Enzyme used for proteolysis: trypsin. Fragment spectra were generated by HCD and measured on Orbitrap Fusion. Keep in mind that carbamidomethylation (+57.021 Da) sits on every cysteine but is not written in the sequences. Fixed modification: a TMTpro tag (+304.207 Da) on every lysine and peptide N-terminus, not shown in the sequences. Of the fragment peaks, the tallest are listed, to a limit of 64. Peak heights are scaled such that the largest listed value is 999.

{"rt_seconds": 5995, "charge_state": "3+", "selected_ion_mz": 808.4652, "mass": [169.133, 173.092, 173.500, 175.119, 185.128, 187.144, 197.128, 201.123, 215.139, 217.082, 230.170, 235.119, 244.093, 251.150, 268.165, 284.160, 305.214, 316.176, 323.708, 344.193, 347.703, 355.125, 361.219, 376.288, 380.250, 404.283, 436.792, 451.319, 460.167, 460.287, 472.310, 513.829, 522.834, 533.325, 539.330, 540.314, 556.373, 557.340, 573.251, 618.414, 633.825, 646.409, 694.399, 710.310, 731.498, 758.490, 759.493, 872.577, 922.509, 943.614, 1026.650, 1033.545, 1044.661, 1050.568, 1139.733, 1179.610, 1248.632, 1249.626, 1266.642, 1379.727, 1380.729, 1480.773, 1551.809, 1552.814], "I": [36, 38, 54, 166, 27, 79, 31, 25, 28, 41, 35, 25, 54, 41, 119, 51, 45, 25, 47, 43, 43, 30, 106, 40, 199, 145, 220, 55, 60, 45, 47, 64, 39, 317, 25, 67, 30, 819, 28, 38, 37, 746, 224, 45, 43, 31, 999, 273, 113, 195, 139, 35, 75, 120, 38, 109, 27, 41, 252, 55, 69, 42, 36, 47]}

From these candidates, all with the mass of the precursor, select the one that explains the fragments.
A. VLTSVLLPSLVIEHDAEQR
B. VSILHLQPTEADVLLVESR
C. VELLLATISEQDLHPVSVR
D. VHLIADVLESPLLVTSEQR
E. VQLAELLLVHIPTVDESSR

C, namely VELLLATISEQDLHPVSVR.

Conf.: 0.99
Identified fragments:
- 175.119: y1
- 361.219: y3
- 460.287: y4
- 557.340: y5
- 694.399: y6
- 347.703: y6 2+
- 922.509: y8
- 1050.568: y9
- 1179.610: y10
- 1266.642: y11
- 633.825: y11 2+
- 1379.727: y12
- 1480.773: y13
- 1551.809: y14
- 404.283: b1
- 533.325: b2
- 646.409: b3
- 759.493: b4
- 872.577: b5
- 943.614: b6
- 1044.661: b7
- 344.193: y3-NH3
- 539.330: y5-H2O
- 540.314: y5-NH3
- 1033.545: y9-NH3
- 1248.632: y11-H2O
- 1249.626: y11-NH3
- 1026.650: b7-H2O
- 1139.733: b8-H2O
- 376.288: a1
- 618.414: a3
- 731.498: a4
- 169.133: int PV-CO
- 173.092: int AT
- 185.128: int LA
- 187.144: int TI-CO
- 197.128: int PV
- 201.123: int IS
- 215.139: int TI
- 217.082: int SE
- 235.119: int HP
- 244.093: int QD
- 251.150: int LH
- 284.160: int PVS
- 460.167: int SEQD
- 305.214: intact tag
- 1380.729: y12 M+1
- 1552.814: y14 M+1